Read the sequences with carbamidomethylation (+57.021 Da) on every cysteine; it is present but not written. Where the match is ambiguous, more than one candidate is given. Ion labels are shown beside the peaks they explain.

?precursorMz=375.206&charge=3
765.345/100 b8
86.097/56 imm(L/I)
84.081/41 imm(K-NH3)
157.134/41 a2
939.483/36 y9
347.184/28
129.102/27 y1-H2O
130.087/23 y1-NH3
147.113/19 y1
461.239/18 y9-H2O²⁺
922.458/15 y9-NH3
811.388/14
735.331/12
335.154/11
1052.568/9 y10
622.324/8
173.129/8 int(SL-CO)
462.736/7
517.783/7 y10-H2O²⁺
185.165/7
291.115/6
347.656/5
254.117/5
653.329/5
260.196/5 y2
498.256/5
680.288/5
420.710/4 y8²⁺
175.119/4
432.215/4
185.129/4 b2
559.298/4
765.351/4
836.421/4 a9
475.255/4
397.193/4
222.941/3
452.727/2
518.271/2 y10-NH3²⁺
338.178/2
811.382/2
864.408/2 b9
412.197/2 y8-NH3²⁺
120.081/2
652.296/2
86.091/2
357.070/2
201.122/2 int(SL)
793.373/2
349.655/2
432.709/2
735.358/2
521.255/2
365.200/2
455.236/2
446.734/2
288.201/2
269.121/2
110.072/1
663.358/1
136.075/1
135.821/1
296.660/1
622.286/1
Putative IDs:
#1 AIVGASLDVIK + a calcium ion in place of two protons (+37.947 Da) (site open) | 90%
Precursor neutral mass: 1122.596 Da

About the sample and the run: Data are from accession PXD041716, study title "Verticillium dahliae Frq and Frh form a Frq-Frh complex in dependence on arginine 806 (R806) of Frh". The specimen is from Verticillium dahliae JR2. Experimental condition: strain: JR2; material: mycelium; medium: simulated xylem medium; time: 2 days; extract: GFP pull-down eluate. Proteolysis was carried out with trypsin. The mass spectrometer used for acquisition was Q Exactive HF. The peak lists were processed by MaxQuant, which moves fragments of known charge to their 1+ m/z.